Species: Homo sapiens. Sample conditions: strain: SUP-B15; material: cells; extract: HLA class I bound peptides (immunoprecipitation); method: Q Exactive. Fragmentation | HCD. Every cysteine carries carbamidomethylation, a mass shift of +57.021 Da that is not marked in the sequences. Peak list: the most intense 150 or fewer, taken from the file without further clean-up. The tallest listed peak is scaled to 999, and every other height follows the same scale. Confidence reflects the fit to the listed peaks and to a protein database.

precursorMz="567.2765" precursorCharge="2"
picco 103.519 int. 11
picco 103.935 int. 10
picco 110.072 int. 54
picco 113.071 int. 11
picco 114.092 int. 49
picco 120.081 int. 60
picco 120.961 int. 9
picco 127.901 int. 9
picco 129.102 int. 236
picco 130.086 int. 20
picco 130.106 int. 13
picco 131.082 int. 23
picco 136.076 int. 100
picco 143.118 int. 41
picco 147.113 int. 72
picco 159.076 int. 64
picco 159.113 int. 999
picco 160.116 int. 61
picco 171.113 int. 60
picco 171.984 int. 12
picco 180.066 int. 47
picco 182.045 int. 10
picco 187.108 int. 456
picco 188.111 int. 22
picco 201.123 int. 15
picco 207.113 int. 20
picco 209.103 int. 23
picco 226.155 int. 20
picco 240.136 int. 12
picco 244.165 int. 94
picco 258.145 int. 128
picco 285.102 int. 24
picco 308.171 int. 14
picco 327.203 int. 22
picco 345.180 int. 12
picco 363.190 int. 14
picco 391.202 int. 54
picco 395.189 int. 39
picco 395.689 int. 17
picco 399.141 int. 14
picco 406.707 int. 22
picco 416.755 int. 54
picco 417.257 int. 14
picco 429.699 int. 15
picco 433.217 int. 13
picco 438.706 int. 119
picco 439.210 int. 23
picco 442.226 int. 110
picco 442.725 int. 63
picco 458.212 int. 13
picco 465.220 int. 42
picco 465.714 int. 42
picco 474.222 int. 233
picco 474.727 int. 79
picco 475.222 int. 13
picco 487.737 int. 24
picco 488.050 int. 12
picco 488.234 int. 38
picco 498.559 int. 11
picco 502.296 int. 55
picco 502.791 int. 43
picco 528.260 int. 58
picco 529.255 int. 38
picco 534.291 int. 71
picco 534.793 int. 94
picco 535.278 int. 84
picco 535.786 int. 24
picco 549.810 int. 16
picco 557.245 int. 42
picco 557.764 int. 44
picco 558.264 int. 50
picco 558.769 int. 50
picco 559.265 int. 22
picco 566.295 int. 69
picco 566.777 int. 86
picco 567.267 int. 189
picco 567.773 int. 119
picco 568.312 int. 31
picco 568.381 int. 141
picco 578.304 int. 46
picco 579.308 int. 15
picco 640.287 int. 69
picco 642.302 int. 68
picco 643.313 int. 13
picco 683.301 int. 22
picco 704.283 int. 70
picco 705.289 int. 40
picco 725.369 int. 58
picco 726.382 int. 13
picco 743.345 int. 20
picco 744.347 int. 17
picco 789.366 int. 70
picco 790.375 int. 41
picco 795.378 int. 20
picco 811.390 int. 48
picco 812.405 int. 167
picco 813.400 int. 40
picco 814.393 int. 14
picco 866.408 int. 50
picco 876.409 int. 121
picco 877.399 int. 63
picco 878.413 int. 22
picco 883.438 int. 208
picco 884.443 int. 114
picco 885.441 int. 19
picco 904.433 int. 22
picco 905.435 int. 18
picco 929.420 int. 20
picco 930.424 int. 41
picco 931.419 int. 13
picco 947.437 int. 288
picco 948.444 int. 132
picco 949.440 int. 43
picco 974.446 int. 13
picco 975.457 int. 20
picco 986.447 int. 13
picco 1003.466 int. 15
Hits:
1) SVASFNHM(ox)PK (prob. 99%)
Molecular formula: C49H76N14O15S
Order not fixed by the main ion series: S1-V2
What each peak is: 147.113 -> y1 | 244.165 -> y2 | 391.202 -> y3 | 528.260 -> y4 | 642.302 -> y5 | 789.366 -> y6 | 395.189 -> y6^2 | 876.409 -> y7 | 438.706 -> y7^2 | 947.437 -> y8 | 474.222 -> y8^2 | 187.108 -> b2 | 258.145 -> b3 | 345.180 -> b4 | 743.345 -> b7 | 129.102 -> y1-H2O | 130.086 -> y1-NH3 | 226.155 -> y2-H2O | 327.203 -> y3-CH4SO | 578.304 -> y5-CH4SO | 725.369 -> y6-CH4SO | 363.190 -> y6-CH4SO^2 | 812.405 -> y7-CH4SO | 406.707 -> y7-CH4SO^2 | 429.699 -> y7-H2O^2 | 883.438 -> y8-CH4SO | 929.420 -> y8-H2O | 930.424 -> y8-NH3 | 442.226 -> y8-CH4SO^2 | 465.220 -> y8-H2O^2 | 465.714 -> y8-NH3^2 | 240.136 -> b3-H2O | 159.113 -> a2 | 535.278 -> p-CH4SO^2 | 558.264 -> p-H2O^2 | 131.082 -> internal-AS-CO | 143.118 -> internal-VA-CO | 159.076 -> internal-AS | 171.113 -> internal-VA | 285.102 -> internal-HM(ox) | 110.072 -> H immonium | 120.081 -> F immonium | 130.106 -> y1-H2O+i | 160.116 -> a2+i | 188.111 -> b2+i | 395.689 -> y6^2+i | 439.210 -> y7^2+i | 442.725 -> y8-CH4SO^2+i | 474.727 -> y8^2+i | 558.769 -> p-H2O^2+i | 579.308 -> y5-CH4SO+i | 744.347 -> b7+i | 790.375 -> y6+i | 884.443 -> y8-CH4SO+i | 885.441 -> y8-CH4SO+2i | 931.419 -> y8-NH3+i | 948.444 -> y8+i | 949.440 -> y8+2i